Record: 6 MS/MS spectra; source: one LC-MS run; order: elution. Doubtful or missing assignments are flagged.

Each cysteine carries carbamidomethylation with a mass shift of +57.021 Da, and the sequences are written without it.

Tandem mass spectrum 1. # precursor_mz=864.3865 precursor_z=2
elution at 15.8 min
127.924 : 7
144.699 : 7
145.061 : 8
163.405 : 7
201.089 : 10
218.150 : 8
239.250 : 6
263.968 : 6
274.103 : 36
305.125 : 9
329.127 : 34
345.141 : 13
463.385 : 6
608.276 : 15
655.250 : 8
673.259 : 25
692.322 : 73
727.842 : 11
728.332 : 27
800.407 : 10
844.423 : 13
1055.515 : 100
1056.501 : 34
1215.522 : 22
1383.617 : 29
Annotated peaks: 145.061 -> b2, 201.089 -> internal-EA, 218.150 -> y2, 274.103 -> b3, 329.127 -> internal-PAC, 345.141 -> b4, 608.276 -> y12^2+, 655.250 -> b7-H2O, 673.259 -> b7, 692.322 -> y14^2+, 727.842 -> y15^2+, 844.423 -> y9, 1055.515 -> y11
Candidate: SGEAPACPNGPQGATDAK (prob. 90%)
Calculated monoisotopic mass: 1726.7581 Da | Share of listed intensity explained: 68% | Backbone bonds with an ion: 7 of 17 | Order taken from the database: S1-G2, P5-A6, P8-N9, G10-D16, A17-K18

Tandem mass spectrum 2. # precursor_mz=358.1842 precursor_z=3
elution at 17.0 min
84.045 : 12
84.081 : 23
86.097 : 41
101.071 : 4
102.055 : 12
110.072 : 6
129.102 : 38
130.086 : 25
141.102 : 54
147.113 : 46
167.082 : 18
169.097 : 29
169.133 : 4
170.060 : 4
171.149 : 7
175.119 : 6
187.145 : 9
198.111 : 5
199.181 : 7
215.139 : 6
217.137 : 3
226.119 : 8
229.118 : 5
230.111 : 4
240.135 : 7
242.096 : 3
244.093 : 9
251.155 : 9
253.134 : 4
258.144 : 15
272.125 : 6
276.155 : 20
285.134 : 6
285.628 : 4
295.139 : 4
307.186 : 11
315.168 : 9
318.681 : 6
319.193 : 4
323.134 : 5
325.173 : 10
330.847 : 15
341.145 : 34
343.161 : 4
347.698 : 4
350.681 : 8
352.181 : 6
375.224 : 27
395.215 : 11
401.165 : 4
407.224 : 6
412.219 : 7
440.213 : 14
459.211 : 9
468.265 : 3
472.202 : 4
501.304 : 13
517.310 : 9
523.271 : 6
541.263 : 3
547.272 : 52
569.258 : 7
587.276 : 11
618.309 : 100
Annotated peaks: 84.045 -> imm. Q-NH3, 86.097 -> imm. L/I, 101.071 -> a1, 110.072 -> imm. H, 175.119 -> y1, 198.111 -> y3-CH4SO^2+, 230.111 -> y3^2+, 242.096 -> b2-H2O, 285.628 -> y4-NH3^2+, 318.681 -> y5-CH4SO^2+, 350.681 -> y5^2+, 352.181 -> prec-H2O^3+, 375.224 -> y6-CH4SO^2+, 395.215 -> y3-CH4SO, 407.224 -> y6^2+, 459.211 -> y3, 468.265 -> b4-H2O, 523.271 -> y4-CH4SO, 569.258 -> y4-H2O, 587.276 -> y4
Candidate: QMLLQHM[Oxidation]R (prob. 80%)

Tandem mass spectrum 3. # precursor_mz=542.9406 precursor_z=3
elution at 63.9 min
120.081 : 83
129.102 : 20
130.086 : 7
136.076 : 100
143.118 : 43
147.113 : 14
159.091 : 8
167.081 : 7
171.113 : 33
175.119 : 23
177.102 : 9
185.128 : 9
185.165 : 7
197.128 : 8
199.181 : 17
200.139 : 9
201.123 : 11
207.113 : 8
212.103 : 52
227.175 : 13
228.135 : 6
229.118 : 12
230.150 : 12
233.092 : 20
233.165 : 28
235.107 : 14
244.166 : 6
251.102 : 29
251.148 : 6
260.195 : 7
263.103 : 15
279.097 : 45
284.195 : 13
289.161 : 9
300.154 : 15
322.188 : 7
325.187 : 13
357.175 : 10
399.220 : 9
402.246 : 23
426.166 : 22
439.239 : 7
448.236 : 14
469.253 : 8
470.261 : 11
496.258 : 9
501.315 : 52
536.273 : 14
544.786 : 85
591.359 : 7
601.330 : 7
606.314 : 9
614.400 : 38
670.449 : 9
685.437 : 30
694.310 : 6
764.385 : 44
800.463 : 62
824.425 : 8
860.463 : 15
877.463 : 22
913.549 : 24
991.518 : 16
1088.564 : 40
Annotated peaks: 120.081 -> imm. F, 136.076 -> imm. Y, 143.118 -> internal-IG-CO, 171.113 -> internal-IG, 175.119 -> y1, 200.139 -> internal-NI-CO, 212.103 -> internal-PN, 228.135 -> internal-NI, 235.107 -> internal-DF-CO, 251.102 -> a2, 263.103 -> internal-DF, 279.097 -> b2, 322.188 -> y2, 325.187 -> internal-IPN, 426.166 -> b3, 439.239 -> y7^2+, 469.253 -> y3, 496.258 -> y8^2+, 536.273 -> y9-NH3^2+, 544.786 -> y9^2+, 601.330 -> y10^2+, 606.314 -> y4, 764.385 -> y6, 877.463 -> y7, 991.518 -> y8, 1088.564 -> y9
Candidate: YDFIPNIGTHFFR (prob. 99%)
Calculated monoisotopic mass: 1625.7991 Da | Share of listed intensity explained: 56% | Backbone bonds with an ion: 10 of 12 | Order taken from the database: Y1-D2, G8-T9

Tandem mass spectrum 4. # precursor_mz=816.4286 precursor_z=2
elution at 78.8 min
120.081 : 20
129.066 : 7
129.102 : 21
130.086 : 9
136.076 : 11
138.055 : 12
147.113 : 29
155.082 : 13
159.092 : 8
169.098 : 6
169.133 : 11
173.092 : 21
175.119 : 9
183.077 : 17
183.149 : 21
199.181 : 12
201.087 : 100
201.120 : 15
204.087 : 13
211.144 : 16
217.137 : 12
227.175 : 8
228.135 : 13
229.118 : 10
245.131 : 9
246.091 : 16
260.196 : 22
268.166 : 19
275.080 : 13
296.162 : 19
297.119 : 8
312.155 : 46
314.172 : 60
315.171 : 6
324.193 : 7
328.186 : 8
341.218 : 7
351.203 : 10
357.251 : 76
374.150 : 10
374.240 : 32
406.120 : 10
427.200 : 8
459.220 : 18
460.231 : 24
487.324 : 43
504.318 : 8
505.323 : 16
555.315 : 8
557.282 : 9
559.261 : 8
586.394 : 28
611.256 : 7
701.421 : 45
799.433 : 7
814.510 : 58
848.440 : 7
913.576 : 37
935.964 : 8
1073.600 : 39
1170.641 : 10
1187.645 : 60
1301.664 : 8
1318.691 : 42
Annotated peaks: 129.102 -> y1-H2O, 130.086 -> y1-NH3, 147.113 -> y1, 173.092 -> a2, 183.077 -> b2-H2O, 201.087 -> b2, 217.137 -> internal-IM-CO, 228.135 -> internal-LN, 229.118 -> internal-ID, 245.131 -> internal-IM, 246.091 -> internal-MN, 260.196 -> y2, 275.080 -> internal-NC, 296.162 -> b3-H2O, 314.172 -> b3, 328.186 -> internal-VID, 341.218 -> internal-LNL, 374.150 -> internal-NCV, 374.240 -> y3, 406.120 -> internal-MNC, 427.200 -> b4-H2O, 487.324 -> y4, 559.261 -> b5, 586.394 -> y5, 701.421 -> y6, 814.510 -> y7, 913.576 -> y8, 1073.600 -> y9, 1187.645 -> y10, 1301.664 -> y11-NH3, 1318.691 -> y11
Candidate: EAIMNCVIDVLNLK (prob. 99%)
Calculated monoisotopic mass: 1630.8422 Da | Share of listed intensity explained: 63% | Backbone bonds with an ion: 12 of 13 | Order taken from the database: E1-A2

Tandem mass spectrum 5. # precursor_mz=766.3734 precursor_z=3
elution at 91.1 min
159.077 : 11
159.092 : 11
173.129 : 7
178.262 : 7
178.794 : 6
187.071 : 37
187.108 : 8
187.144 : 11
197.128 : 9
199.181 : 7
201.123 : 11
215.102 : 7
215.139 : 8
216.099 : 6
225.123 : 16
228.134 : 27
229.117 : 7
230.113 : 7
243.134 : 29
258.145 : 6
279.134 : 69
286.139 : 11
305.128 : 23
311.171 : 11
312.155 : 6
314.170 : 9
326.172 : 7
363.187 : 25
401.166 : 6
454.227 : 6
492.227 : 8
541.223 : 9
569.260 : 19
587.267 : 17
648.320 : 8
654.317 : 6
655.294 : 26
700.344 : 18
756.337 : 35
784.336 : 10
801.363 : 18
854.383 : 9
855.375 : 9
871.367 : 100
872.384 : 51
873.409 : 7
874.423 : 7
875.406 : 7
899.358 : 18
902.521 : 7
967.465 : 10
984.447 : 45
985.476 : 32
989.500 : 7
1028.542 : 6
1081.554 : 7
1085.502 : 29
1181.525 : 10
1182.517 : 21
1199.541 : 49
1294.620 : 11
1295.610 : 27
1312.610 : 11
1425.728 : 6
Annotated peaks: 159.077 -> a2, 187.071 -> b2, 187.108 -> internal-DV-CO, 187.144 -> internal-TL-CO, 197.128 -> internal-TL-H2O, 201.123 -> internal-LD-CO, 215.102 -> internal-DV, 215.139 -> internal-TL, 216.099 -> internal-NT, 225.123 -> internal-LE-H2O, 228.134 -> internal-LN, 229.117 -> internal-LD, 243.134 -> internal-LE, 258.145 -> a3, 286.139 -> b3, 314.170 -> internal-LEA, 363.187 -> y3, 401.166 -> b4, 492.227 -> y4, 541.223 -> b6-H2O, 654.317 -> b7-H2O, 655.294 -> y5, 756.337 -> y6, 801.363 -> b8, 854.383 -> b9-H2O, 871.367 -> y7, 872.384 -> b9, 967.465 -> b10-H2O, 984.447 -> y8, 985.476 -> b10, 1085.502 -> y9, 1181.525 -> y10-H2O, 1182.517 -> y10-NH3, 1199.541 -> y10, 1294.620 -> y11-H2O, 1295.610 -> y11-NH3, 1312.610 -> y11, 1425.728 -> y12
Candidate: ADVDGTLEAILNTLDTYESEK (prob. 99%)
Calculated monoisotopic mass: 2296.0958 Da | Share of listed intensity explained: 71% | Backbone bonds with an ion: 14 of 20 | Order taken from the database: A1-D2, G5-E8, S19-K21

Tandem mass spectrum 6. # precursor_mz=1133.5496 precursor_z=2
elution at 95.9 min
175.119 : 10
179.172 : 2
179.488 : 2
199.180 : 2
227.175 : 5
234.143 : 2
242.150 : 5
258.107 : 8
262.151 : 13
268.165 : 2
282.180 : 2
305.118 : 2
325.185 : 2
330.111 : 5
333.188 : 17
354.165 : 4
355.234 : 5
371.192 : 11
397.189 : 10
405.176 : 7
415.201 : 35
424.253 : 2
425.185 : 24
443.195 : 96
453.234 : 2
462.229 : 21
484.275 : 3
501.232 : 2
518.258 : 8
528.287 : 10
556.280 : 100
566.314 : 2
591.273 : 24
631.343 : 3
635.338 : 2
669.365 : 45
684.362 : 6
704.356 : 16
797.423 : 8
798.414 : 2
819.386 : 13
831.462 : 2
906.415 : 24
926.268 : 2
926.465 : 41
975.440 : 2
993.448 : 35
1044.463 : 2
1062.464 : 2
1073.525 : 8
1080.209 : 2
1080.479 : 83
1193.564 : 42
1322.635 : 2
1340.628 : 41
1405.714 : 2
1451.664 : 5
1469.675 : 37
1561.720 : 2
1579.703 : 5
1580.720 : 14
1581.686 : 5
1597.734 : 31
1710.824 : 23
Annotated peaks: 175.119 -> y1, 199.180 -> internal-LL-CO, 227.175 -> internal-LL, 242.150 -> internal-LQ, 258.107 -> internal-QE, 262.151 -> y2, 330.111 -> b3, 333.188 -> y3, 355.234 -> internal-LLQ, 371.192 -> internal-LQE, 405.176 -> internal-QEF, 415.201 -> a4, 425.185 -> b4-H2O, 443.195 -> b4, 462.229 -> y4, 484.275 -> internal-LLQE, 518.258 -> internal-LQEF, 528.287 -> a5, 556.280 -> b5, 591.273 -> y5, 669.365 -> b6, 704.356 -> y6, 797.423 -> b7, 819.386 -> y7, 906.415 -> y8, 926.465 -> b8, 975.440 -> y9-H2O, 993.448 -> y9, 1062.464 -> y10-H2O, 1073.525 -> b9, 1080.479 -> y10, 1193.564 -> y11, 1340.628 -> y12, 1451.664 -> y13-H2O, 1469.675 -> y13, 1580.720 -> y14-NH3, 1597.734 -> y14, 1710.824 -> y15
Candidate: [Gln->pyro-Glu]-QMSLLLQEFLSSSDIEEASR (prob. 99%)
Calculated monoisotopic mass: 2265.0835 Da | Share of listed intensity explained: 92% | Backbone bonds with an ion: 17 of 19 | Order taken from the database: Q1-S3

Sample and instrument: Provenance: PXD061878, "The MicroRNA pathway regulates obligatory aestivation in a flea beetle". Origin (species): Psylliodes chrysocephalus. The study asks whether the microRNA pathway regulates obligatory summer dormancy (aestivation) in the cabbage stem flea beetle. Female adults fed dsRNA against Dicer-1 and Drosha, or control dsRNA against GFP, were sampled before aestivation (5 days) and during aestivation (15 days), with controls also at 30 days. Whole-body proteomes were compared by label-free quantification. Proteins were digested with trypsin. Recorded with HCD fragmentation (instrument: Q Exactive).